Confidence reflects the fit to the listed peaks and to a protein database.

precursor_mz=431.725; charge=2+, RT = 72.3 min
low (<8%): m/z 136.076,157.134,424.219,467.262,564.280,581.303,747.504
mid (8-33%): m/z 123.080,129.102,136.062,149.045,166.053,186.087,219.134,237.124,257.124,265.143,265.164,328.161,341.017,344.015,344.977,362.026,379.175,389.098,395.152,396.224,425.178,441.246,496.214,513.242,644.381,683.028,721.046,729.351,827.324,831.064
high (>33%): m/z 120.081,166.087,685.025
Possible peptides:
* GQAANALAF, 99%
Modifications: none
Calculated monoisotopic mass: 861.4345 Da
Explained intensity: 45%
Cleavages seen: 6 of 8
Organism: Homo sapiens
Observed mass: 861.435 Da
Order not shown by the fragments: G1-Q2, N5-A6
What each peak is:
120.081  imm. F
166.087  y1
186.087  b2
237.124  y2
257.124  b3
328.161  b4
425.178  b5-NH3
496.214  b6-NH3
513.242  b6

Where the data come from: Species: Homo sapiens. The peptides went into the measurement without being digested by a protease. Data acquired on Orbitrap Ascend.